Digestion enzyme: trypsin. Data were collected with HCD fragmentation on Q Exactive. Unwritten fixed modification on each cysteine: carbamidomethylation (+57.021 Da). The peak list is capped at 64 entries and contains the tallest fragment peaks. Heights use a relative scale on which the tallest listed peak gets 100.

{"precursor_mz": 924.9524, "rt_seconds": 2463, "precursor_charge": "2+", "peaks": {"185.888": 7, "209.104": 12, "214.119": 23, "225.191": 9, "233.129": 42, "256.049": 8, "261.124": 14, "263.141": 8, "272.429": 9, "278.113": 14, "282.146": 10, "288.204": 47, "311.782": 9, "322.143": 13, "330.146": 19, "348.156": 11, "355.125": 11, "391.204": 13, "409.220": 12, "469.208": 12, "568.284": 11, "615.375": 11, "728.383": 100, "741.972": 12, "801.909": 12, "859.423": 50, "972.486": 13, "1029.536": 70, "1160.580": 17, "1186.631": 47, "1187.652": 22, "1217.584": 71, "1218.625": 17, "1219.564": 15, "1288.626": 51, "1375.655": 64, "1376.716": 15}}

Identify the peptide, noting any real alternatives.
VNPYSAGMGLMPGHVYR
Reliability: confident
Not ruled out: -

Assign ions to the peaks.
214.119: b2, 233.129: internal-PY-CO, 261.124: internal-PY, 263.141: internal-VY, 330.146: internal-PYS-H2O, 348.156: internal-PYS, 728.383: y6, 859.423: y7, 1029.536: y9, 1160.580: y10, 1217.584: y11, 1288.626: y12, 1375.655: y13

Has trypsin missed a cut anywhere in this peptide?
No site was missed.

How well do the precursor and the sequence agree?
The m/z calculates to 924.9478, so the error is +4.9 ppm.

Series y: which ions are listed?
y6, y7, y9, y10, y11, y12 and y13.

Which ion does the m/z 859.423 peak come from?
You are looking at y7 at m/z 859.423, which corresponds to the last 7 residues (MPGHVYR), charge 1+.